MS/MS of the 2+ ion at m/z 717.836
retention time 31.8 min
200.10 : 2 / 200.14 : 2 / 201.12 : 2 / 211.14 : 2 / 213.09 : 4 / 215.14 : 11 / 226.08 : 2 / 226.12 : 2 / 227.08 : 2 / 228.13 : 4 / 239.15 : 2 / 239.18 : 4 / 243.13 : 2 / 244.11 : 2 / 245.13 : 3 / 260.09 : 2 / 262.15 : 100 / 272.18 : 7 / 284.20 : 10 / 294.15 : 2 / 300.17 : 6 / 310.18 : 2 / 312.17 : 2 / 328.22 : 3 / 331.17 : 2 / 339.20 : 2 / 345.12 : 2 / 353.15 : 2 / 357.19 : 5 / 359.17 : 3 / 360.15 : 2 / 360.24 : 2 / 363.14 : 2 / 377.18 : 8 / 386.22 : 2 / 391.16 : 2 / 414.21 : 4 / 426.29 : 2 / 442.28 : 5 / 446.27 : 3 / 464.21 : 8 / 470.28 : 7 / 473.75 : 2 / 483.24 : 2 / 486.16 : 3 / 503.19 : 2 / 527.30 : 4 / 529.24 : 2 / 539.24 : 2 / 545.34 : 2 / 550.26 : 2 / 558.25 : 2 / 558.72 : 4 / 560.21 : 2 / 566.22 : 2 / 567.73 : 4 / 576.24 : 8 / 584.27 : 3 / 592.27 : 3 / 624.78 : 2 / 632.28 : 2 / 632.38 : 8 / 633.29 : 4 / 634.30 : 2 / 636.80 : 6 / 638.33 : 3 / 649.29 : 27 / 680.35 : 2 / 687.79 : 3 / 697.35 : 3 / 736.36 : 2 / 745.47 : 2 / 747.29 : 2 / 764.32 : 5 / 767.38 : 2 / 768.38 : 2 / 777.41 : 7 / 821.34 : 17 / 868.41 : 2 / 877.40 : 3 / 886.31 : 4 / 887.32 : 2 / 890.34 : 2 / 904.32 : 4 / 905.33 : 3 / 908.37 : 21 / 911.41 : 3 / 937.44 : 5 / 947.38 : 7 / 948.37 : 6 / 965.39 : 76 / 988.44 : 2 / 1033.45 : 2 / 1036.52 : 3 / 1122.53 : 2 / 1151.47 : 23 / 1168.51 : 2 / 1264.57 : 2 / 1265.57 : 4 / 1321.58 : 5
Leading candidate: IGLWGSGDGQSN[+0.9840]SR (prob. 99%)
Modified residues: deamidation on N12
Precursor neutral mass: 1433.657 Da
Marked peaks:
y2-NH3 245.13
int. SGD 260.09
y2 262.15
int. LW-CO 272.18
b3 284.20
int. LW 300.17
int. GLW 357.19
y3-H2O 359.17
y3-NH3 360.15
y3 377.18
int. GLWG 414.21
a4 442.28
y4 464.21
b4 470.28
b5 527.30
y11-NH3^2 567.73
y11^2 576.24
y5 592.27
y6 649.29
y7-NH3 747.29
y7 764.32
y8 821.34
y9 908.37
y10-H2O 947.38
y10-NH3 948.37
y10 965.39
y11 1151.47
y13 1321.58

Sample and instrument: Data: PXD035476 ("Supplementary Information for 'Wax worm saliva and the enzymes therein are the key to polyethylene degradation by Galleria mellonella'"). The material is from Galleria mellonella. The study asks whether wax worm (Galleria mellonella larva) saliva and its enzymes oxidize and depolymerize polyethylene. Saliva proteins were profiled by shotgun proteomics, and fractions from size exclusion and ion exchange chromatography were analysed to narrow down candidate oxidases. Recorded for this sample: material: saliva; time: larva; medium: beeswax. Digest: trypsin. Spectrometer: Q Exactive HF.